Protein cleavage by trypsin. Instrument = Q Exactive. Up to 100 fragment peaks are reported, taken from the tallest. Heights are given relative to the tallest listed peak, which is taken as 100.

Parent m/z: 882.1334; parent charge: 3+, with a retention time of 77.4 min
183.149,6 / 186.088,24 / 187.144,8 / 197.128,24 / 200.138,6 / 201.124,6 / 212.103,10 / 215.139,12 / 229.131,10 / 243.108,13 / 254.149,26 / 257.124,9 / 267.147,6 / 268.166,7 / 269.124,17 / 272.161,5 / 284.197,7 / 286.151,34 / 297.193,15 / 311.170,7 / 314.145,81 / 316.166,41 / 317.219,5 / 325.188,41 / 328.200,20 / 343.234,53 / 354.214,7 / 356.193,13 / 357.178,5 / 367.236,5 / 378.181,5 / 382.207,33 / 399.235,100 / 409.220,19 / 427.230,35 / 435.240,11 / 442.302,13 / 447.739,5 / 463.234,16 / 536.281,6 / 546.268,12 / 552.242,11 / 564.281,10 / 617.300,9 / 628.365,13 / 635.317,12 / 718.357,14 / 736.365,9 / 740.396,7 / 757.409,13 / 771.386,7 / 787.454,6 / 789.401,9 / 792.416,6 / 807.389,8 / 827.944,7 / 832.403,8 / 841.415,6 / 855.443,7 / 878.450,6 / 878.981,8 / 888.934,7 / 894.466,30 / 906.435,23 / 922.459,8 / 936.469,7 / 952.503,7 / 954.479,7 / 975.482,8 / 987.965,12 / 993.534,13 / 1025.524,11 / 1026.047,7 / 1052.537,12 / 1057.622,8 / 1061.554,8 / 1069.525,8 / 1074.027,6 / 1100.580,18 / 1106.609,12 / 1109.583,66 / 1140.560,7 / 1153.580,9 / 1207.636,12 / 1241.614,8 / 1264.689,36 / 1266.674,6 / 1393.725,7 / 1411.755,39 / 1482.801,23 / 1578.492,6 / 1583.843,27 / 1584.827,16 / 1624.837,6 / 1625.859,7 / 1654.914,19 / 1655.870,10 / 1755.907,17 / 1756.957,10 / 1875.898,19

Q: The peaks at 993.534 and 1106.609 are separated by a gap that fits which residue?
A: They sit 113.075 apart, and that matches leucine or isoleucine (L/I) (residue mass 113.084).

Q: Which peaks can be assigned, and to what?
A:
| m/z | ion |
|---|---|
| 186.088 | b3 |
| 229.131 | a4 |
| 243.108 | internal-GGAG |
| 254.149 | internal-GTL-H2O |
| 257.124 | b4 |
| 268.166 | internal-GIP |
| 272.161 | internal-GTL |
| 286.151 | a5 |
| 314.145 | b5 |
| 316.166 | internal-PAF |
| 343.234 | y3 |
| 399.235 | a6 |
| 409.220 | b6-H2O |
| 427.230 | b6 |
| 442.302 | y4 |
| 447.739 | y8++ |
| 463.234 | internal-PAFF |
| 564.281 | internal-PAFFT |
| 628.365 | y6 |
| 635.317 | internal-PAFFTA |
| 757.409 | y7 |
| 792.416 | y15++ |
| 827.944 | y16++ |
| 894.466 | y8 |
| 993.534 | y9 |
| 1025.524 | y19++ |
| 1052.537 | y20-NH3++ |
| 1100.580 | y21-H2O++ |
| 1106.609 | y10 |
| 1109.583 | y21++ |
| 1264.689 | y12 |
| 1411.755 | y13 |
| 1482.801 | y14 |
| 1583.843 | y15 |

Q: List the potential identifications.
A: AGGAGIPAFFTATAFGTLVHEGEVPVK, 99%

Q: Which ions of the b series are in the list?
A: b3, b4, b5 and b6.

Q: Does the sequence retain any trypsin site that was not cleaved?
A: None.

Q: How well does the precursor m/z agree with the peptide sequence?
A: Error +3.3 ppm vs. calculated m/z 882.1305.